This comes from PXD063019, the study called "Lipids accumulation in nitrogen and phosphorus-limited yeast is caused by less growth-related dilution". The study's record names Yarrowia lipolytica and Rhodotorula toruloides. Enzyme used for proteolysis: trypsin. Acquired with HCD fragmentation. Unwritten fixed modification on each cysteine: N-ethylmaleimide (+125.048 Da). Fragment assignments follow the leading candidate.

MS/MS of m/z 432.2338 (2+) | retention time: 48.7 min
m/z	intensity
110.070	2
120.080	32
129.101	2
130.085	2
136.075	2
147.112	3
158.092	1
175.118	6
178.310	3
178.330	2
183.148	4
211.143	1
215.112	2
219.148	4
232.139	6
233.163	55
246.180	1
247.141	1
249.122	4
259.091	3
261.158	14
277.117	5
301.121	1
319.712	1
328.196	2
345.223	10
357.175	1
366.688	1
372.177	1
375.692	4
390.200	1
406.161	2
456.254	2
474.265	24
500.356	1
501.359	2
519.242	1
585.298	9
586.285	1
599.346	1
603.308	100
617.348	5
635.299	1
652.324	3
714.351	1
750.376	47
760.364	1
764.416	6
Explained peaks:
175.118 → y1 +R
232.139 → y2 +G
345.223 → y3 +L
474.265 → y4 +E
603.308 → y5 +E
750.376 → y6 +F
375.692 → y6^2+
261.158 → b2 +LF
390.200 → b3 +E
519.242 → b4 +E
158.092 → y1-NH3
215.112 → y2-NH3
328.196 → y3-NH3
456.254 → y4-H2O
585.298 → y5-H2O
586.285 → y5-NH3
366.688 → y6-H2O^2+
233.163 → a2
249.122 → internal FE-CO
259.091 → internal EE
277.117 → internal FE
372.177 → internal EEL
406.161 → internal FEE
120.080 → imm F
Peptide call: LFEELGR, 99%
Modifications: none; Elemental formula: C39H62N10O12; Theoretical neutral mass: 862.4549 Da; Stretches of unproven order: none